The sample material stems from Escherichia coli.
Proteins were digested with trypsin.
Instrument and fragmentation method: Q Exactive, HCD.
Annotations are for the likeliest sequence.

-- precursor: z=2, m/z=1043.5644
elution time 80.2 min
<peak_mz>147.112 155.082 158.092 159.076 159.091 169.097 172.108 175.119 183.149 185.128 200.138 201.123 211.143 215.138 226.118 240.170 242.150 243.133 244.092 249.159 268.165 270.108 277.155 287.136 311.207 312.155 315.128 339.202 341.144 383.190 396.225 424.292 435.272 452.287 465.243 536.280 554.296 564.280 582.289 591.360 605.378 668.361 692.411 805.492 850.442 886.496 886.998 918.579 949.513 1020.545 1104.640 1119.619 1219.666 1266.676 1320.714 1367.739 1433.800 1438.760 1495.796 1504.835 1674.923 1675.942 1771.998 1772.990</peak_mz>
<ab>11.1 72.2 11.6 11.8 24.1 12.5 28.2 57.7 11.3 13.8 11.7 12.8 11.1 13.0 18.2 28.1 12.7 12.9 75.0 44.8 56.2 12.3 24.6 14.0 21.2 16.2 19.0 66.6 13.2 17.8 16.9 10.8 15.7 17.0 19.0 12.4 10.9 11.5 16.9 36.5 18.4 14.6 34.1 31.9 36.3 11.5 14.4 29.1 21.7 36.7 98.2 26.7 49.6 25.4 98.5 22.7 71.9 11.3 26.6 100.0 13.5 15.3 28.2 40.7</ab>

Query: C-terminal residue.
Arginine (R)

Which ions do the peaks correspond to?
PG internal 155.082 | y1-NH3 158.092 | AP internal 169.097 | y1 175.119 | IA internal 185.128 | LS internal 201.123 | LT internal 215.138 | APG internal 226.118 | GIA internal 242.150 | EI internal 243.133 | b3 244.092 | PGI internal 268.165 | a4 287.136 | b4 315.128 | APGI internal 339.202 | DAPG internal 341.144 | y3 435.272 | PGIAL internal 452.287 | a7 554.296 | b7-H2O 564.280 | b7 582.289 | y5 605.378 | y6 692.411 | y7 805.492 | y17^2 886.496 | y17^2 iso1 886.998 | y8 918.579 | y10 1104.640 | y11 1219.666 | y12 1320.714 | y13 1433.800 | y14 1504.835 | y16 1674.923 | y17 1771.998 | y17 iso1 1772.990

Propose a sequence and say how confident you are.
GADAPGIALTDGEILSGIFLR
Est. probability: 0.99